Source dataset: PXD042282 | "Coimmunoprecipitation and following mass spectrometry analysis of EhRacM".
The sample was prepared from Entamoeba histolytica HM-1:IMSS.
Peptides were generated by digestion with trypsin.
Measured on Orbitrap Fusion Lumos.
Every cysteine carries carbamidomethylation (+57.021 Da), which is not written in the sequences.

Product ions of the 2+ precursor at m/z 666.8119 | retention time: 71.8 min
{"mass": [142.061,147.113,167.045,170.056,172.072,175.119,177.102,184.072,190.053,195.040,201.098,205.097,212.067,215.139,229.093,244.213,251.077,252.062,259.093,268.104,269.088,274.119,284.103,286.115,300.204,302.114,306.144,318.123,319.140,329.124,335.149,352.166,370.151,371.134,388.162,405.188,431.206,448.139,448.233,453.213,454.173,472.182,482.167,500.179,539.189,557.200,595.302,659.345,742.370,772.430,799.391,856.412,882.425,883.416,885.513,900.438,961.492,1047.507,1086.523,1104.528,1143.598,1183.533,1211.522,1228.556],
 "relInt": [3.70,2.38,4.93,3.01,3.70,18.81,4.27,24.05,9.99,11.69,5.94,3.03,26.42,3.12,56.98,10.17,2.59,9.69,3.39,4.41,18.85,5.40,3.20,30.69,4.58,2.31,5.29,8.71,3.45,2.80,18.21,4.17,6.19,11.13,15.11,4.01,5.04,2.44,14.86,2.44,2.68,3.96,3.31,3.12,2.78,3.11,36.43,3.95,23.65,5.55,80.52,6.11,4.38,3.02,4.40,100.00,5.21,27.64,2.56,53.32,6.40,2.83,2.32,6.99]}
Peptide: NNGFTGFFICR
Confidence: 0.99
Calculated mass: 1331.6081 Da; Precursor error: +0.9 ppm; Matched intensity: 74%; Cleavages seen: 9 of 10; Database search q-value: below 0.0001; Protein match: lysozyme (EHI_096570, C4LWG9); Species: Entamoeba histolytica; Residues whose order the peaks leave open: none
Fragment matches:
m/z 172.072: NG internal
m/z 175.119: y1
m/z 177.102: GF-CO internal
m/z 201.098: a2
m/z 205.097: GF internal
m/z 212.067: b2-NH3
m/z 229.093: b2
m/z 268.104: b3-H2O
m/z 269.088: b3-NH3
m/z 274.119: IC internal
m/z 286.115: b3
m/z 306.144: GFT internal
m/z 318.123: y2-NH3
m/z 319.140: NGF internal
m/z 335.149: y2
m/z 352.166: GFF internal
m/z 431.206: y3-NH3
m/z 448.233: y3
m/z 453.213: FTGF internal
m/z 595.302: y4
m/z 742.370: y5
m/z 799.391: y6
m/z 882.425: y7-H2O
m/z 883.416: y7-NH3
m/z 900.438: y7
m/z 1047.507: y8
m/z 1086.523: y9-H2O
m/z 1104.528: y9